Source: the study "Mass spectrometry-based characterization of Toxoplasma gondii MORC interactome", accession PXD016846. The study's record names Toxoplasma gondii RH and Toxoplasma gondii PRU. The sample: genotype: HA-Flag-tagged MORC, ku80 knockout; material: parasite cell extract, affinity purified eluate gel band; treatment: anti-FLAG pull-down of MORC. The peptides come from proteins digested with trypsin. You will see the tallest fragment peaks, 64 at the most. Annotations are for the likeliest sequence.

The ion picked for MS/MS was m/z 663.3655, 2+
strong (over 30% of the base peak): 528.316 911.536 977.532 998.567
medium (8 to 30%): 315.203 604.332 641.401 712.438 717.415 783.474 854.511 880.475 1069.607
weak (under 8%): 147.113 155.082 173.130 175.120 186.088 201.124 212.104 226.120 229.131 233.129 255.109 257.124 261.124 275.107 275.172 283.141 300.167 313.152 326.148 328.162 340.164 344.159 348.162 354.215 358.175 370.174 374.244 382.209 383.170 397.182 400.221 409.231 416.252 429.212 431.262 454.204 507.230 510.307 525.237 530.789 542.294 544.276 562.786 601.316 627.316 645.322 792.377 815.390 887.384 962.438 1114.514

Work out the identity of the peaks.
147.113 [y1 +K] | 275.172 [y3 +GA] | 374.244 [y4 +V] | 431.262 [y5 +G] | 528.316 [y6 +P] | 641.401 [y7 +L] | 712.438 [y8 +A] | 783.474 [y9 +A] | 854.511 [y10 +A] | 911.536 [y11 +G] | 998.567 [y12 +S] | 1069.607 [y13 +A] | 186.088 [b3 +GAG] | 257.124 [b4 +A] | 328.162 [b5 +A] | 201.124 [y2-NH3] | 397.182 [b6-H2O] | 454.204 [b7-H2O] | 525.237 [b8-H2O] | 229.131 [a4] | 300.167 [a5] | 155.082 [internal-PG] | 382.209 [internal-PGVGA]

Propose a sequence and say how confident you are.
GAGAASGAAALPGVGAK
Certainty: 99%
Likely co-fragmented peptide: TVM(ox)PYISTTPAK (2+, m/z 662.84): 315.203 [y3] | 348.162 [b3] | 416.252 [y4] | 604.332 [y6] | 717.415 [y7] | 880.475 [y8] | 977.532 [y9]